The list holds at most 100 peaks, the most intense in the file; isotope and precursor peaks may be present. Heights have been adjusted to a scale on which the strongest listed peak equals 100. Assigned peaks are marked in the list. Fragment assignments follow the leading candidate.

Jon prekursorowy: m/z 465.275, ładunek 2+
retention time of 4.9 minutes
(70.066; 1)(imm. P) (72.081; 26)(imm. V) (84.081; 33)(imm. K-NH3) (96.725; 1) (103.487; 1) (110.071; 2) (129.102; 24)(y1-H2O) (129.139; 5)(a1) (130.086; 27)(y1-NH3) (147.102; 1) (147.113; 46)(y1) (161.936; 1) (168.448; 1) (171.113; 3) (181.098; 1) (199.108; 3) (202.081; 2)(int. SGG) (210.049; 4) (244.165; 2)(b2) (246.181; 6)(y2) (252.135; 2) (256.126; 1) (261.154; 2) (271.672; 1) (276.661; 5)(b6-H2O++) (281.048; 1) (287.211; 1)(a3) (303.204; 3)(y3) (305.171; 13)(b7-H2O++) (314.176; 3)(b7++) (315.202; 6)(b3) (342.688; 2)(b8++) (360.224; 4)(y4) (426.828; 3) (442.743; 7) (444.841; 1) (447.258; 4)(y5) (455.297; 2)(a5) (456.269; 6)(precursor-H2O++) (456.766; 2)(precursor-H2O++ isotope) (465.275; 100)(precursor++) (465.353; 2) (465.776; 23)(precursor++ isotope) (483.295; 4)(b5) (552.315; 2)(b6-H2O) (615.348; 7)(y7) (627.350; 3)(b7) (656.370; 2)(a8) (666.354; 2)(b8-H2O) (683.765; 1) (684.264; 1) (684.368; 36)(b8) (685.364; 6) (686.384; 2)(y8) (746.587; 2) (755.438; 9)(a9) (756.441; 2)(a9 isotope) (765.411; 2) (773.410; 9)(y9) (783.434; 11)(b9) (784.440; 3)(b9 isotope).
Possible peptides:
* (me2)-KSAPASGGVK	85%
PTMs: dimethylation on the N-terminus
Elemental formula: C40H72N12O13
Monoisotopic mass: 928.5342 Da
Order not shown by the fragments: P4-A5

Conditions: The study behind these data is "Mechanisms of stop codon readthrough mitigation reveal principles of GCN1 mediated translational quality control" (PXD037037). The study covers Caenorhabditis elegans and Homo sapiens. Protein cleavage by trypsin. Acquisition: HCD on Q Exactive HF.